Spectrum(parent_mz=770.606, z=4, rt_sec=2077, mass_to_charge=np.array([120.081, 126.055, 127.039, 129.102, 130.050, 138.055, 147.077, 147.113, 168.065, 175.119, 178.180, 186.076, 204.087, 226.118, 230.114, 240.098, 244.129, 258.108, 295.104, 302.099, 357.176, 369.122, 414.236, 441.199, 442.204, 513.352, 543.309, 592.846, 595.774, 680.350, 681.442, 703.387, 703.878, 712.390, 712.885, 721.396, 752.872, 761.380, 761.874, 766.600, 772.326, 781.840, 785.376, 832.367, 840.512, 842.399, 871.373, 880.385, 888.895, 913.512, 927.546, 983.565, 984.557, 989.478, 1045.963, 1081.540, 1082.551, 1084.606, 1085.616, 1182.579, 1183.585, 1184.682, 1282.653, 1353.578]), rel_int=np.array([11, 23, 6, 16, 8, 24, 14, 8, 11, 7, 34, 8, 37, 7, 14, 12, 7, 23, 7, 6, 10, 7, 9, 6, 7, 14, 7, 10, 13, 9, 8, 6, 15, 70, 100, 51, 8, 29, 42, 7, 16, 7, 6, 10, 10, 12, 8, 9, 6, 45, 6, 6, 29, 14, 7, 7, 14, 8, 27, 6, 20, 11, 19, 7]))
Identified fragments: imm(F) 120.081, y1-NH3 130.050, y1 147.077, b2-H2O 226.118, b2 244.129, b4 414.236, y4 442.204, b11++ 595.774, b7 785.376, b8 842.399, y20++ 1045.963, y13 1353.578
Top candidate: KDAVQQDGFNSLNTAHTTENHGTGNHSAQ
Certainty: probable
Modifications: none
Monoisotopic mass: 3078.3776 Da
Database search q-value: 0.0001
Taxon: Mus musculus
Neutral mass: 3078.395 Da

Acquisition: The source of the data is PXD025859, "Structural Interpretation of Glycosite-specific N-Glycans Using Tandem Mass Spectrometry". Sample details: organism: Mus musculus; material: brain; treatment: hexosaminidase. The digesting enzyme was trypsin. The peptide ions were fragmented by HCD; the mass spectrometer was Orbitrap Fusion Lumos.